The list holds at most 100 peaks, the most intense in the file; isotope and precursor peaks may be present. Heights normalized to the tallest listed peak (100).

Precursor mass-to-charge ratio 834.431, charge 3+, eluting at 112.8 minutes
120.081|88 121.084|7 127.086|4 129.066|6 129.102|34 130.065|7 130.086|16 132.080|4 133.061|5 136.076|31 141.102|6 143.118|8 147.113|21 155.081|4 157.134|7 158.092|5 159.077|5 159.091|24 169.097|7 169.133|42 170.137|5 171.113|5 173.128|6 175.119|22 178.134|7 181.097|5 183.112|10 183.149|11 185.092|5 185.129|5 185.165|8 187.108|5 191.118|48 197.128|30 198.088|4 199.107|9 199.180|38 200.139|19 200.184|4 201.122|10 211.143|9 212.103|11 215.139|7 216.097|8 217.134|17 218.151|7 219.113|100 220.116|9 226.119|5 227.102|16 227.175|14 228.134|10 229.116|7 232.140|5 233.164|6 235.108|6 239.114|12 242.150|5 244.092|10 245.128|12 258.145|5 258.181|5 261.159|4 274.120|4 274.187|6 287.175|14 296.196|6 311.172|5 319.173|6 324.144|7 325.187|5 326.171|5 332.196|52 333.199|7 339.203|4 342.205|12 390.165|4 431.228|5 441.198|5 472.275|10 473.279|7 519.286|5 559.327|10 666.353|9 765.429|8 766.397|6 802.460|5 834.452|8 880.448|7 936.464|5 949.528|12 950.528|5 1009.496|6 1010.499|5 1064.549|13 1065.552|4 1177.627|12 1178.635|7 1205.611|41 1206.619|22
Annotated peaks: {"147.113": "y1 +K", "218.151": "y2 +A", "183.112": "y3(2+) +F", "559.327": "y5 +PP", "802.460": "y7 +SR", "949.528": "y8 +F", "1064.549": "y9 +D", "1177.627": "y10 +L", "227.175": "b2 +LI", "342.205": "b3 +D", "766.397": "b6 +WHT", "129.102": "y1-H2O", "130.086": "y1-NH3", "200.139": "y2-H2O", "201.122": "y2-NH3", "199.180": "a2", "120.081": "Imm-F", "159.091": "Imm-W", "121.084": "Imm-F M+1", "200.184": "a2 M+1", "950.528": "y8 M+1", "1065.552": "y9 M+1", "1178.635": "y10 M+1"}
Assignment: LIDWHTPFSQVLDFSRPPFAK, good, 90%
Modified residues: none; Chemical formula: C120H173N29O30; Cleavages seen: 11 of 20; Precursor neutral mass: 2500.271 Da

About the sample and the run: Conditions of this sample: organism: wastewater treatment plant microbial community; extract: total protein, tryptic peptides. The enzyme used for digestion was trypsin. Instrument: Q Exactive Plus, HCD.